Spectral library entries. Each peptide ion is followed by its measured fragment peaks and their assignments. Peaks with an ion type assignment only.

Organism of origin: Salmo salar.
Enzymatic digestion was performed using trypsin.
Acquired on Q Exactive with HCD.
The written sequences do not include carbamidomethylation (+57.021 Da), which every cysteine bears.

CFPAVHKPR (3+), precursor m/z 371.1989
1. 110.071|33 <imm H>
2. 120.081|37 <imm F>
3. 133.043|35 <a(1)>
4. 141.102|30 <PA-28 internal>
5. 169.097|64 <PA internal>
6. 175.119|19 <y(1)>
7. 237.135|9 <VH internal>
8. 255.144|6 <y(2)-17>
9. 266.161|13 <HK internal>
10. 268.165|13 <PAV internal>
11. 268.834|7 <y(7)^3>
12. 269.166|70 <y(4)^2>
13. 272.171|41 <y(2)>
14. 280.111|100 <a(2)>
15. 318.701|27 <y(5)^2>
16. 354.220|25 <y(6)^2>
17. 400.266|32 <y(3)>
18. 402.746|80 <y(7)^2>
19. 476.277|8 <y(8)^2>
20. 537.326|59 <y(4)>
21. 636.399|20 <y(5)>
22. 707.430|22 <y(6)>
Confidence: 99%